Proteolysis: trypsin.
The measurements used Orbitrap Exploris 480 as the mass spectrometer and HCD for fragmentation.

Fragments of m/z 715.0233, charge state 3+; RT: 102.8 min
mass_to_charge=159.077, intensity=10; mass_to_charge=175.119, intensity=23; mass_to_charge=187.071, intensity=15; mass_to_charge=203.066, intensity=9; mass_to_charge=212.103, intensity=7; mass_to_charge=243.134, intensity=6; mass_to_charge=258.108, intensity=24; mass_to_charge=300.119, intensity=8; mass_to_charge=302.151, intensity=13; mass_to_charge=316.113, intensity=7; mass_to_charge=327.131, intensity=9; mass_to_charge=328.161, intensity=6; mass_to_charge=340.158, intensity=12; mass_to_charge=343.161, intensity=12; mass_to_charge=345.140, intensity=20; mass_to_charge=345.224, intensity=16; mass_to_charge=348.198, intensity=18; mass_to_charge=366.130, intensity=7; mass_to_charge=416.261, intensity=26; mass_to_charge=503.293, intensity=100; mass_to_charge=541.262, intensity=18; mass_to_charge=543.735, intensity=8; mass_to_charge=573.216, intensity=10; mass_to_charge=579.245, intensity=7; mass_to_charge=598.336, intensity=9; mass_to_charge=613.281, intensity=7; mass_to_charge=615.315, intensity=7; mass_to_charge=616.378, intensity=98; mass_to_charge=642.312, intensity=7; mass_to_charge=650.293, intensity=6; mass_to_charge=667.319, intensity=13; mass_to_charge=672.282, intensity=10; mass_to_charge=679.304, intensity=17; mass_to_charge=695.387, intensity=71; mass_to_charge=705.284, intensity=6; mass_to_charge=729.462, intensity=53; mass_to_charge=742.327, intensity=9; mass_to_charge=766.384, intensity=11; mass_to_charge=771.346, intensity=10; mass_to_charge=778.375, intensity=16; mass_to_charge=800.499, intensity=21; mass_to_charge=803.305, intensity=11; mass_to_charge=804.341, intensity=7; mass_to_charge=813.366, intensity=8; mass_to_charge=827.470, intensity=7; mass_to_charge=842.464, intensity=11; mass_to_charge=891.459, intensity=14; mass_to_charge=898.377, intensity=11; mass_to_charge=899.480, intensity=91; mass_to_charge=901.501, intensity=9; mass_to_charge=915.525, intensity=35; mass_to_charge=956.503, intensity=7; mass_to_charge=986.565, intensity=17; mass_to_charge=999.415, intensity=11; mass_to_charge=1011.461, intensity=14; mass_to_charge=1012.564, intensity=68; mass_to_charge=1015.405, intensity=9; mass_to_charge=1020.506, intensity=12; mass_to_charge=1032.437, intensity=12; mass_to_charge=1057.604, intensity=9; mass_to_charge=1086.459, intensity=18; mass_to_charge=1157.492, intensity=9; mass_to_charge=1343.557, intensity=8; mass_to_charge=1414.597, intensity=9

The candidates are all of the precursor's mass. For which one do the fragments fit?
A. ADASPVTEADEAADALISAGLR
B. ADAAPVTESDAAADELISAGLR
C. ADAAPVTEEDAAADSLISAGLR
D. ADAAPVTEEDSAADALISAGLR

The answer is A, ADASPVTEADEAADALISAGLR. The b and y ion matches total 20 for A, 9 for B, 10 for C and 17 for D.

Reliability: 99%
Annotated peaks: 175.119: y1; 345.224: y3; 416.261: y4; 503.293: y5; 616.378: y6; 729.462: y7; 800.499: y8; 915.525: y9; 986.565: y10; 1057.604: y11; 187.071: b2; 258.108: b3; 345.140: b4; 541.262: b6; 642.312: b7; 771.346: b8; 1086.459: b11; 1157.492: b12; 1343.557: b14; 1414.597: b15; 327.131: b4-H2O; 159.077: a2; 316.113: int(EAD); 613.281: int(PVTEAD)
Probably co-isolated: SDYPNQVNNVLGFPYLFR/3 at m/z 715.02, with 203.066: b2; 366.130: b3; 598.336: y4; 695.387: y5; 705.284: b6; 899.480: y7; 1012.564: y8; 1032.437: b9